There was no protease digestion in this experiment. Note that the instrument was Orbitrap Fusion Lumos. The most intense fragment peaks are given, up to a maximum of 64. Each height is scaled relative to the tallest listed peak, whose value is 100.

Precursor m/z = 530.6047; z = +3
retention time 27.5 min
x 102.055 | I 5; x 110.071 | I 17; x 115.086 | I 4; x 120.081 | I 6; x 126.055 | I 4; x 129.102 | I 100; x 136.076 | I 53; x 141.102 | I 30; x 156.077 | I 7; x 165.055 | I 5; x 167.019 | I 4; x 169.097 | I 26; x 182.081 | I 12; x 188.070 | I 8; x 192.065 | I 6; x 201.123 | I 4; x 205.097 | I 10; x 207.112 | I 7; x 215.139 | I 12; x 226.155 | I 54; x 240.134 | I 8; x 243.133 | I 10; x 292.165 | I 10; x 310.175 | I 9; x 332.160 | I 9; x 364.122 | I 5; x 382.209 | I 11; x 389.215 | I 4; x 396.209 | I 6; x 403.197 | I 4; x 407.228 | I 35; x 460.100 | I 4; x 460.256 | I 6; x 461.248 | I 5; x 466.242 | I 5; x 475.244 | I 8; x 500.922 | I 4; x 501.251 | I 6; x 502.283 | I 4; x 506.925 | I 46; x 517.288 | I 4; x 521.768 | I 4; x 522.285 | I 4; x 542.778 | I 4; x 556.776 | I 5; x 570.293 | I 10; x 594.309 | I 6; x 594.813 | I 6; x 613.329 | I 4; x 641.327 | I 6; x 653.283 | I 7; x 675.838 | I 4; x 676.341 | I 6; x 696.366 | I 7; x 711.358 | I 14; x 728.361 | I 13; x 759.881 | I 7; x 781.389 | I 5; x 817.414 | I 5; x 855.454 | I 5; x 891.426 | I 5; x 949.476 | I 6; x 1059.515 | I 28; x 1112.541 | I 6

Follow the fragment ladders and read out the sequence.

Charge 3+ and m/z 530.6047 put the neutral mass of the precursor at 1588.792 Da.

y series (read from the C-terminus; start 19.018, water plus a proton):
y1 182.081: +163.063 = Y
y2 310.175: +128.094 = K
y3 407.228: +97.053 = P
y4 570.293: +163.065 = Y
y5 641.327: +71.034 = A
y6 728.361: +87.034 = S
y7 891.426: +163.065 = Y
y9 1059.515: +168.089 = a gap (could be A + P, in either order)
Gap between the last y ion and the whole peptide (MH+): 530.28 = an unread stretch

b series read N-terminus first; origin at a proton (1.007):
b2 169.097: +168.090 = a gap (could be A + P, in either order)
b3 240.134: +71.037 = A
b4 403.197: +163.063 = Y
b(n) 949.476: +546.279 = an unread stretch

Joining the ladders at b 403.197 and y 1059.515: 128.09 = K

Reading, N- to C-terminus: [gap 168.090]AYK[gap 168.089]YSAYPKY (unresolved stretches are given as masses).

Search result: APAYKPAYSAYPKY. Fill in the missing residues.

- AP: calculated 168.090, observed 168.090
- PA: calculated 168.090, observed 168.089
Peptide mass: 1588.793 Da (calculated).

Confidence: very strong, 99%
Peak assignments: [(136.076, "imm. Y"), (141.102, "a2"), (169.097, "b2"), (182.081, "y1"), (240.134, "b3"), (292.165, "y2-18"), (310.175, "y2"), (332.160, "int. PAY"), (389.215, "y3-18"), (403.197, "b4"), (407.228, "y3"), (460.256, "int. PAYK"), (466.242, "b9-18(2+)"), (475.244, "b9(2+)"), (506.925, "y13(3+)"), (570.293, "y4"), (594.309, "y10(2+)"), (594.813, "y10(2+) isotope"), (641.327, "y5"), (675.838, "y11(2+)"), (676.341, "y11(2+) isotope"), (711.358, "y12(2+)"), (728.361, "y6"), (759.881, "y13(2+)"), (891.426, "y7"), (949.476, "b9"), (1059.515, "y9")]